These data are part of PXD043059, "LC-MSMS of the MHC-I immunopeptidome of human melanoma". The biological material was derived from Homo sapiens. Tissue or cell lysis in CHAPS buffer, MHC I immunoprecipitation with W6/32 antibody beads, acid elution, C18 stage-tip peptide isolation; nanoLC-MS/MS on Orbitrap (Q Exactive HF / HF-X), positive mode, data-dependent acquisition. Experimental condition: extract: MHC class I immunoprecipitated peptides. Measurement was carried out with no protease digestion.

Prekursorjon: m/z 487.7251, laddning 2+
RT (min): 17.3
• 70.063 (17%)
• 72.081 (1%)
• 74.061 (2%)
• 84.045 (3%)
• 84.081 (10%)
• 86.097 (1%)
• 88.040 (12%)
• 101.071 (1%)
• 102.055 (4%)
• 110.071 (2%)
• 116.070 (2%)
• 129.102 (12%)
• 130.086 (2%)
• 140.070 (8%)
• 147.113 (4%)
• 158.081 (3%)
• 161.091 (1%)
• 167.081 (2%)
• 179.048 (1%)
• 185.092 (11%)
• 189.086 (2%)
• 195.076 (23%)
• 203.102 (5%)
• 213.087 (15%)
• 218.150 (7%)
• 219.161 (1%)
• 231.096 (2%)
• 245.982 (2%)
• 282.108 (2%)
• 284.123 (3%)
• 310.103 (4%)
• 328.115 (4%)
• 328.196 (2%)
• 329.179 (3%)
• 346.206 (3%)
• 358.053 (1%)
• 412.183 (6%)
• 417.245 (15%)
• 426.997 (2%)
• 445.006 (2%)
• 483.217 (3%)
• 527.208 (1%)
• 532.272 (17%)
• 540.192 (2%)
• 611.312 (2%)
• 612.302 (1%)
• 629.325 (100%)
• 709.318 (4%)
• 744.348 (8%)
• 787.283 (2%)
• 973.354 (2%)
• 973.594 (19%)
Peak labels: 70.06 imm P; 74.06 imm T; 84.05 imm E-H2O; 84.08 imm K-NH3; 88.04 imm D; 101.07 imm Q; 102.06 a1+; 129.10 y1-H2O+; 130.09 y1-NH3+; 147.11 y1+; 203.10 a2+; 213.09 b2-H2O+; 218.15 y2+; 231.10 b2+; 284.12 int(PDA); 328.12 b3-H2O+; 328.20 y3-H2O+; 329.18 y3-NH3+; 346.21 y3+; 412.18 int(PDAQ); 417.25 y4+; 483.22 int(PDAQA); 532.27 y5+; 540.19 b5-H2O+; 611.31 y6-H2O+; 612.30 y6-NH3+; 629.33 y6+; 744.35 y7+
Sequence: ETDPDAQAK, 0.99
Modified residues: none
Molecular formula: C39H63N11O18
Monoisotopic mass: 973.4353 Da
Precursor error: +0.4 ppm
Intensity explained: 73%
Bonds covered: 7 of 8
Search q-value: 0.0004
From protein: F-box/WD repeat-containing protein 9 (FBXW9, Q5XUX1)
Observed mass: 973.436 Da
Residues whose order the peaks leave open: E1-T2